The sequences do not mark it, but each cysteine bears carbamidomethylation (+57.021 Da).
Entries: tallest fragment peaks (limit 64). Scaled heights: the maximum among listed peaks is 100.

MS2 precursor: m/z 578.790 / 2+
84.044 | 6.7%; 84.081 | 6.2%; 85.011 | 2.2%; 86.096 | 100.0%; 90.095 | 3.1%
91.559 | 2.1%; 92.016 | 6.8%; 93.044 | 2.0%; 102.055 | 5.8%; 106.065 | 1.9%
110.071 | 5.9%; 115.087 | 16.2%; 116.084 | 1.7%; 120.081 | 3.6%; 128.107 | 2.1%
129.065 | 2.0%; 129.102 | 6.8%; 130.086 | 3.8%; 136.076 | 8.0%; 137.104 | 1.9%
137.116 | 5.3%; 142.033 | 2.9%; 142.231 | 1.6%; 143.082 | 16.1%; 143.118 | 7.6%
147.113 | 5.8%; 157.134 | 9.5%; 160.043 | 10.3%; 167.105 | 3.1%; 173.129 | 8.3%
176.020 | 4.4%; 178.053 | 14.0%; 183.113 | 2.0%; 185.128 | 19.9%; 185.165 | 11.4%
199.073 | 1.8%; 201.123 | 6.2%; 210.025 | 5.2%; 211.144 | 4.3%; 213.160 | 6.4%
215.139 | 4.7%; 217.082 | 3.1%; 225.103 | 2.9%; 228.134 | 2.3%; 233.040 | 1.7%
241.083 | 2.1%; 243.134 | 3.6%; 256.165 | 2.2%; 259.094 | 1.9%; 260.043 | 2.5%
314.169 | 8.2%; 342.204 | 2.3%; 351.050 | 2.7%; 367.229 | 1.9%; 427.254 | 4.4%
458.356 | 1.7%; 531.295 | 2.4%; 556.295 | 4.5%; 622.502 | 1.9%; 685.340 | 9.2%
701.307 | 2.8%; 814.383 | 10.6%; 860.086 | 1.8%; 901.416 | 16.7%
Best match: AALSEEELER[Label:13C(6)15N(4)] (confidence 99%)
Molecular formula: C41[13C]6H79N9[15N]4O20
Organism: Homo sapiens
Stretches of unproven order: none
Peak labels:
84.044 | 6.7% [Imm-E-H2O]; 84.081 | 6.2% [?]; 85.011 | 2.2% [?]; 86.096 | 100.0% [Imm-L/I]; 90.095 | 3.1% [?]
91.559 | 2.1% [?]; 92.016 | 6.8% [?]; 93.044 | 2.0% [?]; 102.055 | 5.8% [Imm-E]; 106.065 | 1.9% [?]
110.071 | 5.9% [?]; 115.087 | 16.2% [a2]; 116.084 | 1.7% [?]; 120.081 | 3.6% [?]; 128.107 | 2.1% [?]
129.065 | 2.0% [?]; 129.102 | 6.8% [?]; 130.086 | 3.8% [?]; 136.076 | 8.0% [?]; 137.104 | 1.9% [?]
137.116 | 5.3% [?]; 142.033 | 2.9% [?]; 142.231 | 1.6% [?]; 143.082 | 16.1% [b2]; 143.118 | 7.6% [?]
147.113 | 5.8% [?]; 157.134 | 9.5% [?]; 160.043 | 10.3% [?]; 167.105 | 3.1% [?]; 173.129 | 8.3% [internal LS-CO]
176.020 | 4.4% [?]; 178.053 | 14.0% [?]; 183.113 | 2.0% [internal LS-H2O]; 185.128 | 19.9% [y1]; 185.165 | 11.4% [?]
199.073 | 1.8% [internal SE-H2O]; 201.123 | 6.2% [internal LS]; 210.025 | 5.2% [?]; 211.144 | 4.3% [?]; 213.160 | 6.4% [?]
215.139 | 4.7% [internal EL-CO]; 217.082 | 3.1% [internal SE]; 225.103 | 2.9% [?]; 228.134 | 2.3% [?]; 233.040 | 1.7% [?]
241.083 | 2.1% [internal EE-H2O]; 243.134 | 3.6% [internal EL]; 256.165 | 2.2% [b3]; 259.094 | 1.9% [internal EE]; 260.043 | 2.5% [?]
314.169 | 8.2% [y2]; 342.204 | 2.3% [?]; 351.050 | 2.7% [?]; 367.229 | 1.9% [?]; 427.254 | 4.4% [y3]
458.356 | 1.7% [?]; 531.295 | 2.4% [?]; 556.295 | 4.5% [y4]; 622.502 | 1.9% [?]; 685.340 | 9.2% [y5]
701.307 | 2.8% [?]; 814.383 | 10.6% [y6]; 860.086 | 1.8% [?]; 901.416 | 16.7% [y7]

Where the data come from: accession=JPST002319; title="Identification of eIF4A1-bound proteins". The origin of the sample is Homo sapiens. SILAC labelling (light naive, heavy SBP-eIF4A1); streptavidin pulldown from lysates; pulldowns pooled; LC-MS/MS on Q Exactive. Conditions of this sample: strain: HEK293; material: cells; extract: streptavidin pulldown; silac mix: light naive cells vs heavy SBP-tagged eIF4A1-expressing cells. Enzyme: trypsin. Instrument used: Q Exactive.